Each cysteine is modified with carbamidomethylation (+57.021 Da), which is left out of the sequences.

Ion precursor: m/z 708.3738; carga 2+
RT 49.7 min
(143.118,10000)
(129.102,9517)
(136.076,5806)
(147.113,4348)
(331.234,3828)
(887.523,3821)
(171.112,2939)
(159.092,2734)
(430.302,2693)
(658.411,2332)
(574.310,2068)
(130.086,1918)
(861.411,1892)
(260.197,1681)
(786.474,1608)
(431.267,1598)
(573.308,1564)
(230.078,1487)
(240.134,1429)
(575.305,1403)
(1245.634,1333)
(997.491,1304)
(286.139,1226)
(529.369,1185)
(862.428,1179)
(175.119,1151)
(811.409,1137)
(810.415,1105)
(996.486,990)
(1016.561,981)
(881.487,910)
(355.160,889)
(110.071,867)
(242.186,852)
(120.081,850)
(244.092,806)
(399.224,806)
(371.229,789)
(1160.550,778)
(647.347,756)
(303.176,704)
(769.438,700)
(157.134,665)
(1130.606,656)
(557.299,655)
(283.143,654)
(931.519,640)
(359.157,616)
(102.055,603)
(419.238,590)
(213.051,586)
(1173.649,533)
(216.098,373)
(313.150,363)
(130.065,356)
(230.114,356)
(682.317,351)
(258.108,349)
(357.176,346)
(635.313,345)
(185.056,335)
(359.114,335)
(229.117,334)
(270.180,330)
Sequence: GIDNETQEVVAIK
Certainty: secure
PTMs: none | Precursor error: +1.9 ppm | Share of listed intensity explained: 60% | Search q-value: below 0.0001 | Protein match: non-specific serine/threonine protein kinase (DPMN_135117, A0A9D4FYK3) | Species: Dreissena polymorpha
Interpreted peaks: 102.055 -> E immonium; 129.102 -> y1-H2O; 130.086 -> y1-NH3; 143.118 -> a2; 147.113 -> y1; 171.112 -> b2; 216.098 -> internal NE-CO; 229.117 -> internal ID; 230.078 -> internal DN; 230.114 -> internal TQ; 242.186 -> y2-H2O; 244.092 -> internal NE; 258.108 -> internal QE; 260.197 -> y2; 270.180 -> internal VVA; 286.139 -> b3; 331.234 -> y3; 357.176 -> internal QEV; 359.157 -> internal ETQ; 399.224 -> internal EVVA; 430.302 -> y4; 529.369 -> y5; 658.411 -> y6; 769.438 -> y7-NH3; 786.474 -> y7; 887.523 -> y8; 1016.561 -> y9; 1130.606 -> y10; 1245.634 -> y11
Likely co-fragmented peptide: EKIDPTNYYWYTDQRK (3+), giving 371.229 -> b3; 647.347 -> y5; 810.415 -> y6; 996.486 -> y7

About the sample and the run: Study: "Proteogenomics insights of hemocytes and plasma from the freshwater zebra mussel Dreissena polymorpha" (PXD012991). The sample derives from Dreissena polymorpha. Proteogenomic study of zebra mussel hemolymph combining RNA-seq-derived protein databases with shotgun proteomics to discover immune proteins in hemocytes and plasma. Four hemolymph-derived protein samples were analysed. Proteolysis was carried out with trypsin. Note that the instrument was Q Exactive.